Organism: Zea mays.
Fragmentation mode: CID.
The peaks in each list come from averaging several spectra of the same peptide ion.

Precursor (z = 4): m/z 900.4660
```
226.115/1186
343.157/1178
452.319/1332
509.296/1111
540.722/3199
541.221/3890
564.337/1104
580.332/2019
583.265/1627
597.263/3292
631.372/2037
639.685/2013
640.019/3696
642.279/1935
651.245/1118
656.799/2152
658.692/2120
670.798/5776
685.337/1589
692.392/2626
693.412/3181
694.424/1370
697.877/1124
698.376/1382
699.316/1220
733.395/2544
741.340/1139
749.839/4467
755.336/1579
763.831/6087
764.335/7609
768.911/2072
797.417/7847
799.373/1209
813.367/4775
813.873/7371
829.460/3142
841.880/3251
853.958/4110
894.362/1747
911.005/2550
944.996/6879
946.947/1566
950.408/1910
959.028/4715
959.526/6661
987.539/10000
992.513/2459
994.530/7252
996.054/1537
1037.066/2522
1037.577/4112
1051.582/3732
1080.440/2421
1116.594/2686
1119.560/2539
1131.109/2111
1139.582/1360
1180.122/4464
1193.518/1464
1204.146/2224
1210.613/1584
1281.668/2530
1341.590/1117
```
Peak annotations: 226.12 b2-H2O, 540.72 b8^2+, 541.22 b8^2+ iso1, 564.34 y4, 597.26 b9^2+, 639.69 y17^3+, 640.02 y17^3+ iso1, 642.28 b5, 651.25 int PWDDH, 658.69 y18^3+, 670.80 b10^2+, 692.39 y5, 697.88 y11^2+, 698.38 y11^2+ iso1, 733.40 y12^2+, 763.83 b11^2+, 764.34 b11^2+ iso1, 768.91 y13^2+, 797.42 y14^2+, 813.37 b12^2+, 813.87 b12^2+ iso1, 829.46 y6, 841.88 b13^2+, 853.96 y15^2+, 894.36 b7, 946.95 b15^2+, 959.03 y17^2+, 959.53 y17^2+ iso1, 987.54 y18^2+, 992.51 y7, 1037.07 y19^2+, 1037.58 y19^2+ iso1, 1080.44 b8, 1139.58 y8, 1193.52 b9, 1210.61 y9, 1281.67 y10
Best candidate: DKPWDDHWIFWVGPLLGAAIAAFYHQYILR, 0.99
Modifications: none
Chemical formula: C177H244N42O40
Calculated mass: 3597.8350 Da
Intensity explained: 66%
Bonds covered: 20 of 29
Protein: Aquaporin PIP2-2 (PIP2-2, Q9ATM8)